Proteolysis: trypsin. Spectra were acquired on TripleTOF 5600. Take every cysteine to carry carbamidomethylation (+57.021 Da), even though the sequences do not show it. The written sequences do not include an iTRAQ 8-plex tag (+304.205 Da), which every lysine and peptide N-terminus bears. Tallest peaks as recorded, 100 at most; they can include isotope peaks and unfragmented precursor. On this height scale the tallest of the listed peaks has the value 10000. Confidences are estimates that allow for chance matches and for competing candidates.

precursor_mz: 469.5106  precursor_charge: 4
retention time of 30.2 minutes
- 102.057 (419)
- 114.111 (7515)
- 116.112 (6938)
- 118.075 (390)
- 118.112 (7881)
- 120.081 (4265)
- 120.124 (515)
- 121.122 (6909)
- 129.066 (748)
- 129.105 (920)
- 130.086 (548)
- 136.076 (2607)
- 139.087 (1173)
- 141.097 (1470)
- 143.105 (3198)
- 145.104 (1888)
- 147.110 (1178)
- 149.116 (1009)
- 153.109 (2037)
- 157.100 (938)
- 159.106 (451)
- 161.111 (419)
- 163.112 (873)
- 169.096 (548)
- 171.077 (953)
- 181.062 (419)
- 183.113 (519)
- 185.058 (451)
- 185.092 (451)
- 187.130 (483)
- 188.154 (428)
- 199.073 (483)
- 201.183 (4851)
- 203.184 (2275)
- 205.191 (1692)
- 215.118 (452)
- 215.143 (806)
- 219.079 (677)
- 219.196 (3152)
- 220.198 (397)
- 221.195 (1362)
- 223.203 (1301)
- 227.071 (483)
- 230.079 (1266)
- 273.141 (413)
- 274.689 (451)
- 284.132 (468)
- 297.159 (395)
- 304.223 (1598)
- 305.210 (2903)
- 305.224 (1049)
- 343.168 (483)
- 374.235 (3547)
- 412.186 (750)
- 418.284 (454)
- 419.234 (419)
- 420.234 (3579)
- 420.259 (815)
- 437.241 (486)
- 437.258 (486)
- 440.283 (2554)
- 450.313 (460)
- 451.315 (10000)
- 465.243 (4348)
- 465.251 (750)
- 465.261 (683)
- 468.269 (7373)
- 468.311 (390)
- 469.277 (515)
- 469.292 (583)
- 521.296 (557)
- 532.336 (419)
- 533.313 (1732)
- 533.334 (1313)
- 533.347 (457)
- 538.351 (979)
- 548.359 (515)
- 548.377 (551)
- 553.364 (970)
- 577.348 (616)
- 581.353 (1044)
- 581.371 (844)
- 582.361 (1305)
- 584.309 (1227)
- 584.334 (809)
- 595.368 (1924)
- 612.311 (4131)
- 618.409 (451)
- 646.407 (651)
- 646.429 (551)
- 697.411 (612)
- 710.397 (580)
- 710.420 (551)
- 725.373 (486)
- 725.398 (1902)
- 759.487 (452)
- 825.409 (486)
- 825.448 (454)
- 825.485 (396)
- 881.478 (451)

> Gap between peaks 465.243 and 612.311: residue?
The residue mass of phenylalanine (F) is 147.068, which matches the gap of 147.068.

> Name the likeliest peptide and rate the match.
1. CFIVGADNVGSK (near certain)

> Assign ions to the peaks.
y(1) 451.315, y(2) 538.351, y(3) 595.368, b(1) 465.243, b(2) 612.311, b(3) 725.398, b(5) 881.478, a(1) 437.241, a(2) 584.309, a(3) 697.411, precursor-NH3++++ 465.251, tag ion 305.210, reporter ion 114.111, reporter ion 116.112, reporter ion 118.112, reporter ion 121.122

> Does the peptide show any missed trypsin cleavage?
None present.